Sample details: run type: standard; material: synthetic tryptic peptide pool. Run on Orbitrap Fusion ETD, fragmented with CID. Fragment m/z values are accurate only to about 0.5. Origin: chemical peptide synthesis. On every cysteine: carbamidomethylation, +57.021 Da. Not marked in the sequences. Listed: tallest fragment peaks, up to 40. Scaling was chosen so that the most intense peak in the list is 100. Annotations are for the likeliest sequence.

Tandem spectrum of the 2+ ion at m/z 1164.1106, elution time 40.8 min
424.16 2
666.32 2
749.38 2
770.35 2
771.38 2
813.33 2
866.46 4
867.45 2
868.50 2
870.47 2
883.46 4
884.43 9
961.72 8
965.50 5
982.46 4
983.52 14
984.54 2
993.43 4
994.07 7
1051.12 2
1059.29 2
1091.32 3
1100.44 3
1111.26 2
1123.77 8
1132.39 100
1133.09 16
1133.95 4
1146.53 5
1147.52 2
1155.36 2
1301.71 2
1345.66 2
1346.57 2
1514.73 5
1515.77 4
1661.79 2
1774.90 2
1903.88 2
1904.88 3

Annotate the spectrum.
424.16 (y3), 666.32 (y5), 813.33 (y6), 993.43 (y16 2+), 1051.12 (y17 2+), 770.35 (b7), 883.46 (b8), 982.46 (b9), 1301.71 (b11), 1514.73 (b13), 1661.79 (b14), 1774.90 (b15), 1903.88 (b16), 866.46 (b8-NH3), 965.50 (b9-NH3), 867.45 (b8-NH3 isotope), 1515.77 (b13 isotope), 1904.88 (b16 isotope)

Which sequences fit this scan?
LLDTAQQIVYRNVM[Oxidation]LENYK (confidence 99%)

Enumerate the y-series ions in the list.
y3, y5, y6, y16 and y17.

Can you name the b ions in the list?
b7, b8, b9, b11, b13, b14, b15 and b16.

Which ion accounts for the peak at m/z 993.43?
The peak at m/z 993.43 is assigned to y16 2+, which represents the last 16 residues (TAQQIVYRNVMLENYK), charge 2+.